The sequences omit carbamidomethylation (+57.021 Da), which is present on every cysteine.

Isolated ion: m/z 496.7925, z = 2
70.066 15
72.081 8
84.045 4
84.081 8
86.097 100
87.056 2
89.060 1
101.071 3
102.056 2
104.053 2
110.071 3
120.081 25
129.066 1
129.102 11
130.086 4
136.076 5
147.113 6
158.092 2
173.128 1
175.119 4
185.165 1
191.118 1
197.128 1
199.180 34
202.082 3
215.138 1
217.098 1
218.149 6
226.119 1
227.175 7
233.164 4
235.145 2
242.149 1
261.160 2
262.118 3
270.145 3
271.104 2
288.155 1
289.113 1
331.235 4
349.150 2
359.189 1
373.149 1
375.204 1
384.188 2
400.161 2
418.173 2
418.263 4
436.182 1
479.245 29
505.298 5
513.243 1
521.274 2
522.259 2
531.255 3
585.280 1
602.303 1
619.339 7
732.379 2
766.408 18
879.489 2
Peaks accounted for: y1 +K = 147.11 | y2 +A = 218.15 | y3 +L = 331.24 | y4 +S = 418.26 | y5 +S = 505.30 | y6 +N = 619.34 | y7 +F = 766.41 | y8 +L = 879.49 | b2 +LL = 227.18 | y1-H2O = 129.10 | y1-NH3 = 130.09 | a2 = 199.18 | int(NS) = 202.08 | int(LF-CO) = 233.16 | int(LF) = 261.16 | int(FN) = 262.12 | int(SSL-H2O) = 270.15 | int(NSS-H2O) = 271.10 | int(SSL) = 288.16 | int(NSS) = 289.11 | int(FNS) = 349.15 | int(SSLA) = 359.19 | int(LFN) = 375.20 | int(FNSS) = 436.18 | Imm-K-NH3 = 84.08 | Imm-L/I = 86.10 | Imm-N = 87.06 | Imm-F = 120.08
Candidate peptides:
1) LLFNSSLAK - 99%
Mods: none; Calculated monoisotopic mass: 991.5702 Da; Error: +0.2 ppm; Intensity explained: 71%; Bond coverage: 8 of 8; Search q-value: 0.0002; Measured neutral mass: 991.570 Da; Order not fixed by the main ion series: none

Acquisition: Enzyme: trypsin. MS instrument: Q Exactive | fragmentation: HCD.